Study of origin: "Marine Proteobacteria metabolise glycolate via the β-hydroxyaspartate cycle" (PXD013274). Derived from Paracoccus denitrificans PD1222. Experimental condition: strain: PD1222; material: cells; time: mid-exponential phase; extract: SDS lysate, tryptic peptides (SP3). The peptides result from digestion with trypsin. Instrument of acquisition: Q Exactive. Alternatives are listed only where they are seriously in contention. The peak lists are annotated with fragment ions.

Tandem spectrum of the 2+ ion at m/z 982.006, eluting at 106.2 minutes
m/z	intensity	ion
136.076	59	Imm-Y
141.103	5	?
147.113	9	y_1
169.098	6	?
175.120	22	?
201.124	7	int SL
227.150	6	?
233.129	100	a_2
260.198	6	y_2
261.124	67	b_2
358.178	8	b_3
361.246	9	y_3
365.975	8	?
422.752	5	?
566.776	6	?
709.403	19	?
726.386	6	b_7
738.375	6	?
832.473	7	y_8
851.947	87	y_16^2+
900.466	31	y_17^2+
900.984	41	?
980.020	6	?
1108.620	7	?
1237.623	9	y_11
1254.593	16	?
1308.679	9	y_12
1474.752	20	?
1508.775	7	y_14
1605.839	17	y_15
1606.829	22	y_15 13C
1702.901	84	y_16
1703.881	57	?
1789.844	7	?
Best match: YPPPSLAEFEEASALTIK
Match confidence: very strong, 99%
Close rivals: none
Molecular formula: C91H139N19O29
Calculated monoisotopic mass: 1961.9986 Da
Intensity explained: 70%
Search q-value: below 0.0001
Source protein: Arc domain protein DNA binding domain protein (Pden_3774, A1B8J6)
Position in protein: 47-64
Taxon: Paracoccus denitrificans